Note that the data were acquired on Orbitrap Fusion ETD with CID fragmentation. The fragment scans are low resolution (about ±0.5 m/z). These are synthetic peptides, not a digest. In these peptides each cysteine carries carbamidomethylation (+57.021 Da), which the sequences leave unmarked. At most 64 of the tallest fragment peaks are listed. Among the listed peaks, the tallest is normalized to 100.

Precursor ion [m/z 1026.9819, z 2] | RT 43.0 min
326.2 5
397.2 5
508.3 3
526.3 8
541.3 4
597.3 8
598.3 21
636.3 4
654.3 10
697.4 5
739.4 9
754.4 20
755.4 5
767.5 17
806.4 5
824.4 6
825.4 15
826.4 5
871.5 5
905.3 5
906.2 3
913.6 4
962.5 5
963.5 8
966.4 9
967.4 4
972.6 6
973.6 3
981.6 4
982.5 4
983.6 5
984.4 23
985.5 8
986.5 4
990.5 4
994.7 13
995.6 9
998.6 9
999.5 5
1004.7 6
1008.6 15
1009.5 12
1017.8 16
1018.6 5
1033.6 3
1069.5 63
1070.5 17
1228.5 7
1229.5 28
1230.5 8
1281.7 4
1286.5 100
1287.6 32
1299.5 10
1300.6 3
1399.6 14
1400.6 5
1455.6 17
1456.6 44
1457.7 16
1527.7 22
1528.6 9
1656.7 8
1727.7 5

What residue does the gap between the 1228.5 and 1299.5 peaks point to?
The residue matching the gap of 71.0 is alanine (A), residue mass 71.0.

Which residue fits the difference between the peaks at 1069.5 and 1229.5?
The residue matching the gap of 160.0 is cysteine (C) with carbamidomethylation, residue mass 160.0.

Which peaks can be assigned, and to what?
326.2 b3; 397.2 b4; 508.3 b5-H2O; 526.3 b5; 541.3 y4; 597.3 b6; 598.3 y5; 636.3 b7-H2O; 654.3 b7; 697.4 y6; 739.4 a8; 754.4 y7; 755.4 y7 isotope; 767.5 b8; 806.4 b9-H2O; 824.4 b9; 825.4 y8; 826.4 y8 isotope; 966.4 b10-H2O; 984.4 b10; 985.5 b10 isotope; 1017.8 p-H2O 2+; 1069.5 y10; 1070.5 y10 isotope; 1228.5 b12; 1229.5 y11; 1230.5 y11 isotope; 1281.7 b13-H2O; 1286.5 y12; 1287.6 y12 isotope; 1299.5 b13; 1300.6 b13 isotope; 1399.6 y13; 1400.6 y13 isotope; 1455.6 b15; 1456.6 y14; 1457.7 y14 isotope; 1527.7 y15; 1528.6 y15 isotope; 1656.7 y16; 1727.7 y17

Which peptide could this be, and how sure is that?
PEVAEAGIGCPFAGVGCSFK
Confidence: very high

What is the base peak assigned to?
The annotation at m/z 1286.5 is y12, which stands for the last 12 residues (GCPFAGVGCSFK), charge 1+.

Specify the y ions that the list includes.
y4, y5, y6, y7, y8, y10, y11, y12, y13, y14, y15, y16 and y17.

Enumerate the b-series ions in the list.
b3, b4, b5, b6, b7, b8, b9, b10, b12, b13 and b15.